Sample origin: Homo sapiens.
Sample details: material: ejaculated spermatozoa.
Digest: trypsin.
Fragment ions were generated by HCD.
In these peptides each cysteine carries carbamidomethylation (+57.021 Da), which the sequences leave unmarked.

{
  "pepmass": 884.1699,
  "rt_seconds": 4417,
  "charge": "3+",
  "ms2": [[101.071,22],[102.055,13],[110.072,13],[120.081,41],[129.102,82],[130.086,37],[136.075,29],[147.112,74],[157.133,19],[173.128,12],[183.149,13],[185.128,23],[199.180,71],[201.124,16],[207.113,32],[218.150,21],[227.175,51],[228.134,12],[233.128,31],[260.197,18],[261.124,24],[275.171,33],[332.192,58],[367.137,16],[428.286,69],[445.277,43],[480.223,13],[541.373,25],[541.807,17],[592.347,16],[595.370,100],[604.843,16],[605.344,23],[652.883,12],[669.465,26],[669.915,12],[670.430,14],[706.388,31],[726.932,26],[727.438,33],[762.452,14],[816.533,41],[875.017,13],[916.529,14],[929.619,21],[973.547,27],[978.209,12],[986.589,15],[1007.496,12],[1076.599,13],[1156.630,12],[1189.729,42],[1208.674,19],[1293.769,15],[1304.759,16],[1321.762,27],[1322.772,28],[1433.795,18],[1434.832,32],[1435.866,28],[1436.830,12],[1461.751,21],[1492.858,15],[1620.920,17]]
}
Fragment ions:
147.112: y1 +K
260.197: y2 +L
428.286: y4 +PA
541.373: y5 +L
669.465: y6 +K
816.533: y7 +F
929.619: y8 +L
1189.729: y10 +PY
595.370: y10++
1304.759: y11 +D
652.883: y11++
1433.795: y12 +E
227.175: b2 +LI
592.347: b5 +LN[Deamidated]H
706.388: b6 +N
916.529: b8 +PL
1461.751: b13
129.102: y1-H2O
130.086: y1-NH3
199.180: a2
157.133: int(AL-CO)
173.128: int(TV-CO)
185.128: int(AL)
201.124: int(TV)
233.128: int(PY-CO)
261.124: int(PY)
367.137: int(N[Deamidated]HN)
762.452: int(PYLFKL)
102.055: E immonium
110.072: H immonium
120.081: F immonium
136.075: Y immonium
Rank 1: LILN[Deamidated]HNPLTTVEDPYLFKLPALK [90%]; alternatively LILNHN[Deamidated]PLTTVEDPYLFKLPALK [10%]
Elemental formula: C126H200N28O34 | Monoisotopic mass: 2649.4782 Da | Mass error: +3.7 ppm | Explained intensity: 60%